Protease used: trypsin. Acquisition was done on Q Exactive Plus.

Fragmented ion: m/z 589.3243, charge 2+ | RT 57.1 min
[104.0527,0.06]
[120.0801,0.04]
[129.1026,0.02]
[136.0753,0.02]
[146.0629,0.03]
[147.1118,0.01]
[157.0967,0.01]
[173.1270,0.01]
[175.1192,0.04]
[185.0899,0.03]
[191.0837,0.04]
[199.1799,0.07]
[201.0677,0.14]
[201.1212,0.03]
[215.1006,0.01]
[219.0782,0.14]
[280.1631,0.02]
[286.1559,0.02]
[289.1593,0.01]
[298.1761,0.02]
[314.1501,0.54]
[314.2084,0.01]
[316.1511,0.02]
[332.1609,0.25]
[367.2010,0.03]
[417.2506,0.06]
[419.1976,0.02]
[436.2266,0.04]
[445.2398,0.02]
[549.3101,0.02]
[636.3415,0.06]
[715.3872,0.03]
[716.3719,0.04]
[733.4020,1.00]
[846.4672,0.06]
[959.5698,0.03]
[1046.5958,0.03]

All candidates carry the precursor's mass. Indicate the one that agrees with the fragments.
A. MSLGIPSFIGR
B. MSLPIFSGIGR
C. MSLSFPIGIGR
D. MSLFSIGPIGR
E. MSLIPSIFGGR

E fits best. Per candidate, the matched b and y ions number 6 for A, 7 for B, 7 for C, 6 for D and 11 for E.

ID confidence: very high
Peak identities: {"imm(M)": 104.0527, "imm(F)": 120.0801, "internal PS-CO": 157.0967, "internal SL-CO": 173.1270, "y1": 175.1192, "internal PS": 185.0899, "a2": 191.0837, "b2-H2O": 201.0677, "internal SL": 201.1212, "b2": 219.0782, "internal IPS-H2O": 280.1631, "y3": 289.1593, "internal IPS": 298.1761, "b3-H2O": 314.1501, "b3": 332.1609, "y7^2": 367.2010, "a4": 417.2506, "y4-NH3": 419.1976, "y4": 436.2266, "b4": 445.2398, "y5": 549.3101, "y6": 636.3415, "y7-H2O": 715.3872, "y7-NH3": 716.3719, "y9": 959.5698, "y10": 1046.5958}